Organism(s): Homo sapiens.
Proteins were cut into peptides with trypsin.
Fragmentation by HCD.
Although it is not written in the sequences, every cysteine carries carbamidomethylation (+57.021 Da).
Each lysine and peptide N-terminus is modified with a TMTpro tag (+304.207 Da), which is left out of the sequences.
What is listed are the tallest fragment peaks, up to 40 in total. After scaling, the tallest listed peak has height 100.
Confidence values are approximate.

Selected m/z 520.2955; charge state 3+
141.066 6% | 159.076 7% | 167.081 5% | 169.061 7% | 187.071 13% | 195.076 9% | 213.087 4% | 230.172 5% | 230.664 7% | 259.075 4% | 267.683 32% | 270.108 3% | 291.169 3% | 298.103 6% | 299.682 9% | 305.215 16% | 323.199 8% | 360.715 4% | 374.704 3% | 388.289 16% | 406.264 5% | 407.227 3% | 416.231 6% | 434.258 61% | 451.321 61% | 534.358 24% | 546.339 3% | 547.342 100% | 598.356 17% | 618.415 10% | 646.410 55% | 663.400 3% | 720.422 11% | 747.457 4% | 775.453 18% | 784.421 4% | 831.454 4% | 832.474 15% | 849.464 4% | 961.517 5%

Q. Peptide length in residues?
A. A total of 8 residues.

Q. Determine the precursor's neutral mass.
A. 1557.865 Da = 3 × (m/z − 1.00728).

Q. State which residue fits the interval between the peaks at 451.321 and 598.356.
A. The gap comes to 147.035. The residue that fits is methionine (M) with oxidation, residue mass 147.035.

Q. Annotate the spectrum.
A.
y1 +K: 451.321
y2 +M[Oxidation]: 598.356
y2++: 299.682
y4 +GE: 784.421
b1 +E: 434.258
b2 +L: 547.342
b3 +V: 646.410
b4 +E: 775.453
b5 +G: 832.474
b6 +E: 961.517
y2-CH4SO: 534.358
y2-CH4SO++: 267.683
y2-NH3++: 291.169
y3-CH4SO: 663.400
y4-CH4SO: 720.422
y5-CH4SO: 849.464
a1: 406.264
a3: 618.415
a4: 747.457
internal-EG-CO: 159.076
internal-EG-H2O: 169.061
internal-EG: 187.071
intact tag: 305.215

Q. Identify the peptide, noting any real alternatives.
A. ELVEGEM[Oxidation]K
Assignment confidence: 0.99

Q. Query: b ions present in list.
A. b1, b2, b3, b4, b5 and b6.

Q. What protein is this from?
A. Scaffold attachment factor B1 (SAFB, Q15424), residues 165 to 172.

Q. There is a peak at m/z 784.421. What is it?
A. The peak at m/z 784.421 is assigned to y4, which represents the last 4 residues (GEMK), charge 1+.

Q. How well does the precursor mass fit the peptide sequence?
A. The expected m/z is 520.2929, making the error +5.0 ppm.